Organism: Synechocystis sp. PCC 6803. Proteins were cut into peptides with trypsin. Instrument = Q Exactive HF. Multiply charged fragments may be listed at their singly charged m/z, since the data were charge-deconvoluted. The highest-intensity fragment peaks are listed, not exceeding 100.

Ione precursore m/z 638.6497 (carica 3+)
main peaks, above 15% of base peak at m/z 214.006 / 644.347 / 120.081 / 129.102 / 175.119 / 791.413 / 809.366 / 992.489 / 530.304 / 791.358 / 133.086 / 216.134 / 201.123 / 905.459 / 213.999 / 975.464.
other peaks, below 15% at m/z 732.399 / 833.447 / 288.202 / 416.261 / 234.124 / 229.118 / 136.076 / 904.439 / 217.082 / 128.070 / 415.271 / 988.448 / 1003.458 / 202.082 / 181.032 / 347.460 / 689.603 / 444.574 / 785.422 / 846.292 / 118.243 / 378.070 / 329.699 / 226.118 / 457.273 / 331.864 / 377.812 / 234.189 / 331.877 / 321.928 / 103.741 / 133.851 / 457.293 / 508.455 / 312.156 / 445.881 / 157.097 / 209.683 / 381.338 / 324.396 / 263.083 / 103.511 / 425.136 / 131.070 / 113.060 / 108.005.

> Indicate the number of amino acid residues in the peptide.
Peptide length = 16 residues.

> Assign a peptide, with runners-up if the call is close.
SKFTDETLSNFNNQLR
Match confidence: very high

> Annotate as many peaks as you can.
644.35 y5; 120.08 F immonium; 175.12 y1; 791.41 y6; 809.37 b7; 992.49 y8; 530.30 y4; 791.36 b7-H2O; 216.13 b2; 201.12 LS internal; 905.46 y7; 975.46 y8-NH3; 288.20 y2; 416.26 y3; 904.44 b8-H2O; 217.08 TD internal; 202.08 SN internal

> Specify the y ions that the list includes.
y1, y2, y3, y4, y5, y6, y7 and y8.

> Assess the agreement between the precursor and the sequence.
Since the calculated m/z is 638.6499, the error works out to -0.3 ppm.